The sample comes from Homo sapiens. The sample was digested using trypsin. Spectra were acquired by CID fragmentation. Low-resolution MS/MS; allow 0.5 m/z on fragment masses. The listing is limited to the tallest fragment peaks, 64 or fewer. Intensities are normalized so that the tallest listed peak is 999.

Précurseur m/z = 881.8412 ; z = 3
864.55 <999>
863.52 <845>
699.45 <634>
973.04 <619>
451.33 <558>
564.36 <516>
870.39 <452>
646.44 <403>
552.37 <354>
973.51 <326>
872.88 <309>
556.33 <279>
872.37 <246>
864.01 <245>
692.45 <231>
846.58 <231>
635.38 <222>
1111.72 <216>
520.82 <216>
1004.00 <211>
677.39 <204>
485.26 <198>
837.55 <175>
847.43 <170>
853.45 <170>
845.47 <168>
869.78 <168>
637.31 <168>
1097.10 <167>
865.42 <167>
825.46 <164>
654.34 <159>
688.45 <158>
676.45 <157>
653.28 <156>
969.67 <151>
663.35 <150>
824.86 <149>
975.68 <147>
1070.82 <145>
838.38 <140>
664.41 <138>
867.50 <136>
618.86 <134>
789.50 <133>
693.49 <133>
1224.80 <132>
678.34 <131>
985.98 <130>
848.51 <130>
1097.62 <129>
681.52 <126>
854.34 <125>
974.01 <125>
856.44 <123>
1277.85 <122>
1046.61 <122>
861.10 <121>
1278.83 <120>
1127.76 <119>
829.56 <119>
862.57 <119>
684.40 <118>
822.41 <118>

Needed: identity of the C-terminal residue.
Lysine (K)

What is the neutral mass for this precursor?
Neutral mass = 3 × (m/z − 1.00728) = 2642.502 Da.

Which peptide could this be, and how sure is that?
[TMTpro]-DLIPIIAALEYNQWFTK[TMTpro]
Conf.: 0.99

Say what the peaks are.
y3 (699.45), b14 2+ (973.04), y1 (451.33), y6 2+ (564.36), b3 (646.44), y2 (552.37), b8 2+ (556.33), b8 (1111.72), b10 2+ (677.39), b16 2+ (1097.10), b6 (969.67), y4-H2O (867.50), b9 (1224.80), b15 2+ (1046.61), y6 (1127.76)

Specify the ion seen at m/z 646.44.
For m/z 646.44, the assignment is b3: the first 3 residues (DLI), charge 1+.

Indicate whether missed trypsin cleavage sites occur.
The peptide contains none.